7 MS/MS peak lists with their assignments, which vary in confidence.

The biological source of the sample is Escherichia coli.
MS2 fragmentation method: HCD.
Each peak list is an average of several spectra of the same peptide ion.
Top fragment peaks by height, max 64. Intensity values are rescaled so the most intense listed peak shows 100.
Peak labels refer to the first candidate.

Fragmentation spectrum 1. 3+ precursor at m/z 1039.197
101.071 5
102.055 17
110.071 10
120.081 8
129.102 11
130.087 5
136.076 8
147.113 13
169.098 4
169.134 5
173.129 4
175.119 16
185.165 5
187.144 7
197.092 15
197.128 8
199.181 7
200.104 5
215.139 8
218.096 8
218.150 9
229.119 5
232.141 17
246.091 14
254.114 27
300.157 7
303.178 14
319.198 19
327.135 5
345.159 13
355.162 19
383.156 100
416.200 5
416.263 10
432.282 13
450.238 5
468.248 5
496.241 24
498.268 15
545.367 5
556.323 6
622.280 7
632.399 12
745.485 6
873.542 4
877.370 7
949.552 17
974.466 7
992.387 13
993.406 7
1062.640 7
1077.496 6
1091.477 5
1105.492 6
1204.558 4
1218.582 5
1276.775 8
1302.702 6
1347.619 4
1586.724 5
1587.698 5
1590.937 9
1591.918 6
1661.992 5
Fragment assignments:
| m/z | ion |
|---|---|
| 147.113 | y1 |
| 218.150 | y2 |
| 319.198 | y3 |
| 432.282 | y4 |
| 545.367 | y5 |
| 632.399 | y6 |
| 745.485 | y7 |
| 873.542 | y8 |
| 1302.702 | y12 |
| 416.200 | b5 |
| 129.102 | y1-H2O |
| 130.087 | y1-NH3 |
| 1077.496 | b21-H2O++ |
| 101.071 | imm(Q) |
| 102.055 | imm(E) |
Potential peptides:
1) ACIAGRVNGELVDACDLIENDAQLSIITAK, probability 0.90

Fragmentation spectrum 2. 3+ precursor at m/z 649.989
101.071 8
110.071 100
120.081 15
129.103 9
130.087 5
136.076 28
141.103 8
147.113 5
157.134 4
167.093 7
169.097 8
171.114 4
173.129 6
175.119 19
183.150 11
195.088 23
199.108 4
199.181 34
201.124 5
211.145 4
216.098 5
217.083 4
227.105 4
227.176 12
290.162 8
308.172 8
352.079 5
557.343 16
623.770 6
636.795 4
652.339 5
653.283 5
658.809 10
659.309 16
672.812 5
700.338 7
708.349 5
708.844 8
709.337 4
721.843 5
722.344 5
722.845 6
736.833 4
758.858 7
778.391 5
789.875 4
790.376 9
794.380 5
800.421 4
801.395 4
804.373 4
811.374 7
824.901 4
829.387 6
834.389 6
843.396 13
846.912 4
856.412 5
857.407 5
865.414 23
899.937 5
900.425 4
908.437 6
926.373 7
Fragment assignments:
| m/z | ion |
|---|---|
| 175.119 | y1 |
| 557.343 | y5 |
| 800.421 | y8 |
| 201.124 | b2 |
| 865.414 | y17-H2O++ |
| 173.129 | a2 |
Potential peptides:
1) LSPEM[+15.9949]VSACTLAGDPITAR, probability 0.60

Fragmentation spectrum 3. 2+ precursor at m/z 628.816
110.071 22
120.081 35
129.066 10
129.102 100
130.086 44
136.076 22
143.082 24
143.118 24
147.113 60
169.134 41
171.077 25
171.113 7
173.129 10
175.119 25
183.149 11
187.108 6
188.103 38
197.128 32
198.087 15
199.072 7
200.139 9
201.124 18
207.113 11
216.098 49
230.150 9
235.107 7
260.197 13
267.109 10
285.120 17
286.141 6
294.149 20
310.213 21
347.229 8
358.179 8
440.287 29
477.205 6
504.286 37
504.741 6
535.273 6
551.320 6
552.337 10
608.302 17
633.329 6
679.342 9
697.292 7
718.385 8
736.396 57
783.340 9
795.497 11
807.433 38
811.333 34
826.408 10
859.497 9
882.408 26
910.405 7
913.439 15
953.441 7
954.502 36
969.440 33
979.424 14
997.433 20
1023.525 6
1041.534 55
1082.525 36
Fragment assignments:
| m/z | ion |
|---|---|
| 736.396 | y7 |
| 807.433 | y8 |
| 954.502 | y9 |
| 1041.534 | y10 |
| 216.098 | b2 |
| 718.385 | y7-H2O |
| 1023.525 | y10-H2O |
| 198.087 | b2-H2O |
| 199.072 | b2-NH3 |
| 285.120 | b3-H2O |
| 188.103 | a2 |
| 120.081 | imm(F) |
Potential peptides:
1) NTSFAPGNVSIK, carrying a sodium ion in place of a proton (+21.982 Da) at an undetermined site, probability 0.90

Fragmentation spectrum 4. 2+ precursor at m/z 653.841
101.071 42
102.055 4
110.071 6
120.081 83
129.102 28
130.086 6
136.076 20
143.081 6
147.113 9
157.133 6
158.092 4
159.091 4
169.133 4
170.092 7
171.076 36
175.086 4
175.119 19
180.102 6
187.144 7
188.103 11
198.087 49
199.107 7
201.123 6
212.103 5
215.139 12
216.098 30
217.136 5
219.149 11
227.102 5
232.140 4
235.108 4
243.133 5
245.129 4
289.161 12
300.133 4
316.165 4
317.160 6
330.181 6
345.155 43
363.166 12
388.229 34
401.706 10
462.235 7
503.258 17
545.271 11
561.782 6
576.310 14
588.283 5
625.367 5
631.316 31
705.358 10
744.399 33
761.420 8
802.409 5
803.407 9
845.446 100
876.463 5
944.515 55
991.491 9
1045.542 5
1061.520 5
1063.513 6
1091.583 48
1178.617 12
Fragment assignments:
| m/z | ion |
|---|---|
| 175.119 | y1 |
| 232.140 | y2 |
| 289.161 | y3 |
| 388.229 | y4 |
| 503.258 | y5 |
| 631.316 | y6 |
| 744.399 | y7 |
| 845.446 | y8 |
| 944.515 | y9 |
| 1091.583 | y10 |
| 1178.617 | y11 |
| 216.098 | b2 |
| 363.166 | b3 |
| 462.235 | b4 |
| 158.092 | y1-NH3 |
| 198.087 | b2-H2O |
| 345.155 | b3-H2O |
| 545.271 | b5-H2O |
| 101.071 | a1 |
| 188.103 | a2 |
| 187.144 | internal-TL-CO |
| 201.123 | internal-VT |
| 215.139 | internal-TL |
| 235.108 | internal-SF |
| 120.081 | imm(F) |
Potential peptides:
1) [+57.0215]-ASFVTLQDVGGR, probability 0.99

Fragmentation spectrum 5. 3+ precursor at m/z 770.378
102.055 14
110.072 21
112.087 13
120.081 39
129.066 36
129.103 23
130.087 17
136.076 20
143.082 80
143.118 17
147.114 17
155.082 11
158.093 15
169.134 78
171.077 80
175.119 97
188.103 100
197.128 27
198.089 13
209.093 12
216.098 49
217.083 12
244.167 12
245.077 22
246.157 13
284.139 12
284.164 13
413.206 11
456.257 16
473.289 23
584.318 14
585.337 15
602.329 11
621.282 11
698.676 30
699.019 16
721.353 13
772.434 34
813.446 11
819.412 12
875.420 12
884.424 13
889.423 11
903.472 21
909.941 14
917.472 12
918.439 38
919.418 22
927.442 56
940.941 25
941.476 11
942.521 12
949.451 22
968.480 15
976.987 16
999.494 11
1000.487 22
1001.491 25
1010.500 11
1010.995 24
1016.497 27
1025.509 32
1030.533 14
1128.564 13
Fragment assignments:
| m/z | ion |
|---|---|
| 175.119 | y1 |
| 246.157 | y2 |
| 473.289 | y4 |
| 602.329 | y5 |
| 772.434 | y7 |
| 903.472 | y8 |
| 621.282 | y11++ |
| 949.451 | y17++ |
| 698.676 | y19+++ |
| 216.098 | b2 |
| 158.093 | y1-NH3 |
| 456.257 | y4-NH3 |
| 584.318 | y5-H2O |
| 999.494 | y9-H2O |
| 1000.487 | y9-NH3 |
| 940.941 | y17-NH3++ |
| 198.089 | b2-H2O |
| 188.103 | a2 |
| 284.164 | internal-PVS |
| 413.206 | internal-PVSE |
| 102.055 | imm(E) |
| 112.087 | imm(R-NH3) |
| 699.019 | y19+++ isotope |
| 1001.491 | y9-NH3 isotope |
Potential peptides:
1) NTPVSELITLGENMGLENLAR plus a potassium ion in place of a proton (+37.956 Da), site not determined, probability 0.90

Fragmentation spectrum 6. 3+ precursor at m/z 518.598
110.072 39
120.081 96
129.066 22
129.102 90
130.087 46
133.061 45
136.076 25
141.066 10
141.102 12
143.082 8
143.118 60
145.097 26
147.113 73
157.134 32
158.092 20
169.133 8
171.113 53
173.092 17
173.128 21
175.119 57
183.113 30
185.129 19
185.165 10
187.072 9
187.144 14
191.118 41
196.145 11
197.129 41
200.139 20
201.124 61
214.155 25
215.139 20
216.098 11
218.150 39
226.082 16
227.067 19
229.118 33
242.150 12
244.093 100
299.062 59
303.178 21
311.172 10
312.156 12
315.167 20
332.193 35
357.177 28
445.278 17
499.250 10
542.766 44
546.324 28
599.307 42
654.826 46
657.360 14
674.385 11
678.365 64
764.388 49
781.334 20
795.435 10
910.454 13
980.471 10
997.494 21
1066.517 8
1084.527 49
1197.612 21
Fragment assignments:
| m/z | ion |
|---|---|
| 147.113 | y1 |
| 218.150 | y2 |
| 332.193 | y3 |
| 445.278 | y4 |
| 546.324 | y5 |
| 674.385 | y6 |
| 910.454 | y8 |
| 997.494 | y9 |
| 499.250 | y9++ |
| 1084.527 | y10 |
| 542.766 | y10++ |
| 1197.612 | y11 |
| 599.307 | y11++ |
| 229.118 | b2 |
| 357.177 | b3 |
| 781.334 | b7 |
| 129.102 | y1-H2O |
| 130.087 | y1-NH3 |
| 200.139 | y2-H2O |
| 315.167 | y3-NH3 |
| 657.360 | y6-NH3 |
| 980.471 | y9-NH3 |
| 1066.517 | y10-H2O |
| 654.826 | y12-NH3++ |
| 201.124 | a2 |
Potential peptides:
1) IDQLSSDVQTLNAK with a sodium ion in place of a proton (+21.982 Da); the site is not settled, probability 0.99

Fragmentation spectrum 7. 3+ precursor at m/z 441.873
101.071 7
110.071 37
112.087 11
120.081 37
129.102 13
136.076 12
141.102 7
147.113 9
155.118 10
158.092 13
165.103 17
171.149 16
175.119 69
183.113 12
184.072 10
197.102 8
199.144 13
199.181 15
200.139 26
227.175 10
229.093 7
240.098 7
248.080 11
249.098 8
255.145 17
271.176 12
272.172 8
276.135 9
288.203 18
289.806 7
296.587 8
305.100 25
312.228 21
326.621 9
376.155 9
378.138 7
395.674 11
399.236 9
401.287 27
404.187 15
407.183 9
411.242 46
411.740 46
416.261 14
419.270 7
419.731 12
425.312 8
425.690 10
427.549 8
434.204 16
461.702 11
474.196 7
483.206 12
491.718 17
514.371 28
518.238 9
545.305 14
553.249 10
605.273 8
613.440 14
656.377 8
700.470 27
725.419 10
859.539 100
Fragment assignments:
| m/z | ion |
|---|---|
| 175.119 | y1 |
| 288.203 | y2 |
| 416.261 | y3 |
| 545.305 | y4 |
| 491.718 | y8++ |
| 229.093 | b2 |
| 158.092 | y1-NH3 |
| 271.176 | y2-NH3 |
| 399.236 | y3-NH3 |
| 483.206 | y8-NH3++ |
| 101.071 | imm(Q) |
| 112.087 | imm(R-NH3) |
Potential peptides:
1) NNLDNAVEQLR + a potassium ion in place of a proton (+37.956 Da) (site open), probability 0.99